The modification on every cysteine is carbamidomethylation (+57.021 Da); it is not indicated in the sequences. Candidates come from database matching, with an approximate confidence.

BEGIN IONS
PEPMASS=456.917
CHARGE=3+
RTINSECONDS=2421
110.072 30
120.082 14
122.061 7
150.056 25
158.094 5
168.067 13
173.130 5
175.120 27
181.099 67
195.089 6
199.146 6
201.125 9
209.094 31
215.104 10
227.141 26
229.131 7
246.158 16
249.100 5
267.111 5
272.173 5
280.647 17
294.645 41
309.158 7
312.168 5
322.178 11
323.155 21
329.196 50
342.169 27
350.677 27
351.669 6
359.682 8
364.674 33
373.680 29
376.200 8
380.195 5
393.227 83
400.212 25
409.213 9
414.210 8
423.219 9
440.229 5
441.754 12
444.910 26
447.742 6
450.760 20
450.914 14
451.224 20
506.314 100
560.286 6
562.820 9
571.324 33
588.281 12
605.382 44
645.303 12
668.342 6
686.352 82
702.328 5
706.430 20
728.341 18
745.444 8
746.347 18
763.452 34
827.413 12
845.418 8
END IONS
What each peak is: 175.120 -> y1+, 246.158 -> y2+, 393.227 -> y3+, 506.314 -> y4+, 605.382 -> y5+, 706.430 -> y6+, 763.452 -> y7+, 450.760 -> y8++, 158.094 -> y1-NH3+, 229.131 -> y2-NH3+, 376.200 -> y3-NH3+, 745.444 -> y7-H2O+, 441.754 -> y8-H2O++, 562.820 -> y10-H2O++, 209.094 -> b2-H2O+, 322.178 -> b3-H2O+, 451.224 -> b4-H2O+, 588.281 -> b5-H2O+, 294.645 -> b5-H2O++, 645.303 -> b6-H2O+, 323.155 -> b6-H2O++, 746.347 -> b7-H2O+, 373.680 -> b7-H2O++, 845.418 -> b8-H2O+, 423.219 -> b8-H2O++, 450.914 -> parent-H2O+++, 173.130 -> int(TV-CO), 195.089 -> int(HG), 201.125 -> int(TV), 249.100 -> int(EH-H2O), 267.111 -> int(EH), 380.195 -> int(LEH), 110.072 -> Imm-H, 120.082 -> Imm-F
Plausible peptides:
1. [Acetyl]-SPLEHGTVLFAR	99%
Elemental formula: C62H97N17O18
Bond coverage: 8 of 11
Species: Homo sapiens
Precursor neutral mass: 1367.729 Da
Order not fixed by the main ion series: S1-E4

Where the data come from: Taxon: Homo sapiens. The digest was prepared with trypsin. Acquired with HCD fragmentation.